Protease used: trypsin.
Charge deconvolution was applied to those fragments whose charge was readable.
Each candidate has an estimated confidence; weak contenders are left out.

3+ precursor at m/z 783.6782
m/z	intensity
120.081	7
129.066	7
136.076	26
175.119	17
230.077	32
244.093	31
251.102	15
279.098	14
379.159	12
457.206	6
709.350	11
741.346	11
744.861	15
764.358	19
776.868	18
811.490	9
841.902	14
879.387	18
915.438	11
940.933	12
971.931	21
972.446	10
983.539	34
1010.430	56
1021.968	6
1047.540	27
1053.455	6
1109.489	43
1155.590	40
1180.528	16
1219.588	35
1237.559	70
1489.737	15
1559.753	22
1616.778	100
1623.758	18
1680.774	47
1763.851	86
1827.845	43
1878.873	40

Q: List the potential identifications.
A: AGDYDFGAAFDGDGDRNM[+15.9949]IIGR
ID confidence: near certain, 99%

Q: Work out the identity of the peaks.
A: 120.081 immonium F | 129.066 b2 | 136.076 immonium Y | 175.119 y1 | 230.077 internal GDG | 244.093 b3 | 709.350 y13-CH4SO 2+ | 741.346 y13 2+ | 744.861 y14-CH4SO 2+ | 776.868 y14 2+ | 811.490 y7-CH4SO | 971.931 y18 2+ | 983.539 y9-CH4SO | 1047.540 y9 | 1155.590 y11-CH4SO | 1219.588 y11 | 1559.753 y15-CH4SO | 1616.778 y16-CH4SO | 1623.758 y15 | 1680.774 y16 | 1763.851 y17-CH4SO | 1827.845 y17 | 1878.873 y18-CH4SO

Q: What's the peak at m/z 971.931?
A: The peak at m/z 971.931 belongs to y18 2+, i.e. the last 18 residues (DFGAAFDGDGDRNMIIGR), charge 2+.

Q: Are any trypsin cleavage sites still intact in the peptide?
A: It contains 1, located after R16.